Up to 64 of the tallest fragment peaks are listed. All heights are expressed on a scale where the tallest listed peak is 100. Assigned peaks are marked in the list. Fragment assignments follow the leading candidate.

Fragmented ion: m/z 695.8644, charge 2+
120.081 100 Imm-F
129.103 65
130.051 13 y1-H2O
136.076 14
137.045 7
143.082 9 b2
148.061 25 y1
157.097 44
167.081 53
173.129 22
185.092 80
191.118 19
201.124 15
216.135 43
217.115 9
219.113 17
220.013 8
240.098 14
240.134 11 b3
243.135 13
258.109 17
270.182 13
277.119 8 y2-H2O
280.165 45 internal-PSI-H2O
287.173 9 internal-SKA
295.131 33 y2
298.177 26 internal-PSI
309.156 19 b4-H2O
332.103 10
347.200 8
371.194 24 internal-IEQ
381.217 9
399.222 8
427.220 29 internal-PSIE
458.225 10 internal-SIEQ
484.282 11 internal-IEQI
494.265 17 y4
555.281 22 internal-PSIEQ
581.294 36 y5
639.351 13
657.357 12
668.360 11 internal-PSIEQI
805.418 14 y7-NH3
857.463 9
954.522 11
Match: AAPSIEQISKAFE
Probability: 0.99
Runners-up: none
Explained intensity: 47%
Backbone bonds with an ion: 6 of 12
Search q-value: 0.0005
Neutral mass: 1389.714 Da
Specificity: one end was not made by the enzyme

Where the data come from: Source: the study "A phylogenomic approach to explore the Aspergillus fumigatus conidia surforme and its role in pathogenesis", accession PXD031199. Conditions of this sample: material: conidial surface peptides (trypsin shaving); medium: potato dextrose agar. The enzyme used for digestion was trypsin. The data come from Q Exactive HF.